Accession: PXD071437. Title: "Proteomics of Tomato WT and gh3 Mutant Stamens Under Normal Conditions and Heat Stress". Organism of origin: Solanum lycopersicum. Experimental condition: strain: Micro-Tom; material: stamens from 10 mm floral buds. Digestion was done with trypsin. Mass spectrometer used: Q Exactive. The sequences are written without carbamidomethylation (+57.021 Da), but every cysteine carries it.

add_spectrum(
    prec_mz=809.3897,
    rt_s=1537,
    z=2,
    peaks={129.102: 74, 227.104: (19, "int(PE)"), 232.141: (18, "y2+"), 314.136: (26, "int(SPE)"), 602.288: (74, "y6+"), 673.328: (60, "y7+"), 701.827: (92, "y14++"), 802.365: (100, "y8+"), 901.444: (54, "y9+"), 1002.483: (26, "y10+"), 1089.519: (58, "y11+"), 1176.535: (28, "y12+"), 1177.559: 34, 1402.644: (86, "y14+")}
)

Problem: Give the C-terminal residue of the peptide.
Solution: Arginine (R)

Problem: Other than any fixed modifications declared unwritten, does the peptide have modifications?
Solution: No, none to report.

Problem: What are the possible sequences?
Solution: {"KSPESSTVEAPSGEGR": "confident, 99%"}

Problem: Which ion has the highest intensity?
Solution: At m/z 802.365 the ion is y8+, which denotes the last 8 residues (EAPSGEGR), charge 1+.

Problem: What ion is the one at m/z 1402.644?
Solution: The signal at m/z 1402.644 is annotated y14+: the last 14 residues (PESSTVEAPSGEGR), charge 1+.

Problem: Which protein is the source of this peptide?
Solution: STI1/HOP DP domain-containing protein (LOC101255143, A0A3Q7EQ90), residues 24 to 39.

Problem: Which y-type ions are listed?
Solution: y2, y6, y7, y8, y9, y10, y11, y12 and y14.